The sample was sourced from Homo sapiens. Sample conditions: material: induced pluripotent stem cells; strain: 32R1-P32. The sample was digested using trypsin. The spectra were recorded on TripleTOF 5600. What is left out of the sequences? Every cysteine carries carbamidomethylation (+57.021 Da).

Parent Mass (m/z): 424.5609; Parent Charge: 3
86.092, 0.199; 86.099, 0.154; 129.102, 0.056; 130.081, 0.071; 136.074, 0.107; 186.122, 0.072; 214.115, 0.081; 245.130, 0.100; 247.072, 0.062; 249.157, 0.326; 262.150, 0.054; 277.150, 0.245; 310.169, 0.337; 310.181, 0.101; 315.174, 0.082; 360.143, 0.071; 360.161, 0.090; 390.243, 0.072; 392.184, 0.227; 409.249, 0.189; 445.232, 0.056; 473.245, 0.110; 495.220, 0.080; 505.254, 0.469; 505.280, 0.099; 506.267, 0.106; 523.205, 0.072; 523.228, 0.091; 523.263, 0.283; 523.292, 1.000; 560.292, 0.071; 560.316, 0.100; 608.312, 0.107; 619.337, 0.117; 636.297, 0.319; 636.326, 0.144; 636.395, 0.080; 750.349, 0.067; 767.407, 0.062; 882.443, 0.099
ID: IYLDMLNVYK (confidence 99%)
Share of listed intensity explained: 60%
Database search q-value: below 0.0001
Protein: Exportin-1 (XPO1, O14980)
Residues: 713-722
Precursor neutral mass: 1270.661 Da
Annotated peaks:
y4	523.292
a2	249.157
b5	636.297
b2	277.150
int. YLD	392.184
y3	409.249
imm(L/I)	86.099
y5-NH3	619.337
int. LDML	473.245
imm(Y)	136.074
a5	608.312
y4-NH3	506.267
y2	310.181
y4-H2O	505.280
y7	882.443
int. YLDM	523.228
int. LDM	360.161
b3	390.243
y6	767.407
y1-H2O	129.102
y4^2	262.150